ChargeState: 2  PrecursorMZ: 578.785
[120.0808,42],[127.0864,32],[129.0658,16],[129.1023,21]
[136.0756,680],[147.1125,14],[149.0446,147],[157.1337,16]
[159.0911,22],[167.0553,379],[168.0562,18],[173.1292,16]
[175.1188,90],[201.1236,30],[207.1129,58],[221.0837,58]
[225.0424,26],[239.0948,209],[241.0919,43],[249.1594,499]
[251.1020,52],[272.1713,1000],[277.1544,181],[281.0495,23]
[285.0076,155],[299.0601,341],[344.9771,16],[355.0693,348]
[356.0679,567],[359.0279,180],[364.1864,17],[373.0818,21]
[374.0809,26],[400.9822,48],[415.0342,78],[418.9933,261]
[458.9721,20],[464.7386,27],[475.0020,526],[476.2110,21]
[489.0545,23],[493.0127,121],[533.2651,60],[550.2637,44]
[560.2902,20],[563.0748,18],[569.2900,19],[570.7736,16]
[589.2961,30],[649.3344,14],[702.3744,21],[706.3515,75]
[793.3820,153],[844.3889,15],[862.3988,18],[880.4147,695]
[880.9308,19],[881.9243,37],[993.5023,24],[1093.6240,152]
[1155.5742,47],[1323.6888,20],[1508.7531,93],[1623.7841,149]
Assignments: 136.0756 Y immonium, 173.1292 int(LS-CO), 175.1188 y1, 201.1236 int(LS), 249.1594 a2, 272.1713 y2, 277.1544 b2, 364.1864 b3, 550.2637 y4, 589.2961 b6-H2O, 649.3344 y5, 706.3515 y6, 793.3820 y7, 862.3988 y8-H2O, 880.4147 y8, 993.5023 y9
Top candidate: YLSSGVYDPR
Conf.: 0.99
Modifications: none
Molecular formula: C52H77N13O17
Intensity explained: 43%
Bonds covered: 8 of 9
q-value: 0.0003
Protein: Cysteine synthase B (cysM, Q9I526)
Residues: 290-299
Species: Pseudomonas aeruginosa
Order taken from the database: Y7-D8

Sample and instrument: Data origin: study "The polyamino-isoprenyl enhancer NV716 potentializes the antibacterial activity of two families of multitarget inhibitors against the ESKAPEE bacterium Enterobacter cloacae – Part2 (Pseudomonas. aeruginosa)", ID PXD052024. Species sampled: Pseudomonas aeruginosa BWHPSA046. Experimental condition: strain: PAO1; material: total cell lysate; extract: streptavidin enrichment of desthiobiotin-clicked proteins. Protein digestion was performed with trypsin. Spectra were acquired on Q Exactive Plus. The software merged each recognised isotope cluster into one peak at charge 1.